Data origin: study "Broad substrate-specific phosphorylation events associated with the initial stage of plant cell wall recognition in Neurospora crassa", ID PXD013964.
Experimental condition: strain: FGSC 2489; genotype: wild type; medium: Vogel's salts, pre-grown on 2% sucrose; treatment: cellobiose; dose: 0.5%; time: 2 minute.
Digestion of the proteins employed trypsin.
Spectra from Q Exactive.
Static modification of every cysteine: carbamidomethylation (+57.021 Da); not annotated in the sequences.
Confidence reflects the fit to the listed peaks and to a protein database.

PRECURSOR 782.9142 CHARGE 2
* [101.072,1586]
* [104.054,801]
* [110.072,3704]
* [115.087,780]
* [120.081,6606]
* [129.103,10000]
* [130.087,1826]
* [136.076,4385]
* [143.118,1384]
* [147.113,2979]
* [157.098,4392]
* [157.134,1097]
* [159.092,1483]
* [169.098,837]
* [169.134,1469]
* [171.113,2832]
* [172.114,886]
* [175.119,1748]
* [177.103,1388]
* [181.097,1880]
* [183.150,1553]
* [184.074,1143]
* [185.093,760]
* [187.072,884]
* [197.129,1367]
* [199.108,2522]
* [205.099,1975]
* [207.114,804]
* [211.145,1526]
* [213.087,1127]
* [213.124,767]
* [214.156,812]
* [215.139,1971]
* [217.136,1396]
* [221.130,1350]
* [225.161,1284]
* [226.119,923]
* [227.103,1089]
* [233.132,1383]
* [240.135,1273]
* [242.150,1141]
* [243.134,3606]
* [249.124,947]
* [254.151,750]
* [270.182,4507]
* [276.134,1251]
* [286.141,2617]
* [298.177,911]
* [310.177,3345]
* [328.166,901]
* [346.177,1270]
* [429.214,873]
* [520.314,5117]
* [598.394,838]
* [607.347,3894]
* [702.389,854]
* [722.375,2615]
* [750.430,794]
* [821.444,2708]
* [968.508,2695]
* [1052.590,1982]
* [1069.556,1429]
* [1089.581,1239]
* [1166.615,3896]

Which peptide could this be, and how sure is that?
GVIEPTFVDSPLYK
Conf.: 99%

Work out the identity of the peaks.
| m/z | ion |
|---|---|
| 120.08 | immonium F |
| 129.10 | a2 |
| 130.09 | y1-NH3 |
| 136.08 | immonium Y |
| 147.11 | y1 |
| 157.10 | b2 |
| 171.11 | int. PT-CO |
| 172.11 | int. PT-CO isotope |
| 181.10 | int. PT-H2O |
| 183.15 | int. PL-CO |
| 185.09 | int. SP |
| 199.11 | int. PT |
| 211.15 | int. PL |
| 215.14 | int. IE-CO |
| 221.13 | int. TF-CO |
| 227.10 | int. EP |
| 243.13 | int. IE |
| 249.12 | int. TF |
| 270.18 | b3 |
| 298.18 | int. SPL |
| 310.18 | y2 |
| 328.17 | int. PTF-H2O |
| 346.18 | int. PTF |
| 520.31 | y4 |
| 607.35 | y5 |
| 722.38 | y6 |
| 821.44 | y7 |
| 968.51 | y8 |
| 1069.56 | y9 |
| 1166.62 | y10 |

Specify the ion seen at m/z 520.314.
m/z 520.314 represents y4, namely the last 4 residues (PLYK), charge 1+.

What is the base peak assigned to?
For m/z 129.103, the assignment is a2: the first 2 residues (GV), charge 1+, minus CO.